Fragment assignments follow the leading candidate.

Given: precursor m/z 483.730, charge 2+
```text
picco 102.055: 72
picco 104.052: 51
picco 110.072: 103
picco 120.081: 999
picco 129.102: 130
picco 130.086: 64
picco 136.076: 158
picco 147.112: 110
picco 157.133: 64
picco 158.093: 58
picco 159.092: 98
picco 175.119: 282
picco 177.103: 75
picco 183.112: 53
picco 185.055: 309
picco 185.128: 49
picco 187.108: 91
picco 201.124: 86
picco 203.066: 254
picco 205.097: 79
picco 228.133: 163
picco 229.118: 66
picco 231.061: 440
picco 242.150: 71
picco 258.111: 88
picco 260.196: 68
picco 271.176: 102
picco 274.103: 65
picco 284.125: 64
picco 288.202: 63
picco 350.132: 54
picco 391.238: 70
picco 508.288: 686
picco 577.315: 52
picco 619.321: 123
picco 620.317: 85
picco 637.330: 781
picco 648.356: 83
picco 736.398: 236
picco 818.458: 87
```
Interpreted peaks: 175.119: y1 | 288.202: y2 | 508.288: y4 | 637.330: y5 | 736.398: y6 | 231.061: b2 | 158.093: y1-NH3 | 271.176: y2-NH3 | 619.321: y5-H2O | 203.066: a2 | 201.124: internal-VE-CO | 229.118: internal-VE | 350.132: internal-EGY | 102.055: imm(E) | 136.076: imm(Y)
Peptide: DDVEGYLR, probability 99%
Share of listed intensity explained: 52%; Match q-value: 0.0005; Organism: Cupriavidus metallidurans; Observed mass: 965.445 Da; Cleavage: one end was not made by the enzyme; Order not fixed by the main ion series: G5-Y6

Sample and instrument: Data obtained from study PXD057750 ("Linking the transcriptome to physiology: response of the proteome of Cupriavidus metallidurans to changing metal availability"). Biological source: Cupriavidus metallidurans CH34. Experimental condition: medium: Tris-buffered mineral salt medium with sodium gluconate. The peptides come from proteins digested with trypsin. Spectra were recorded on Orbitrap Exploris 480 using HCD fragmentation.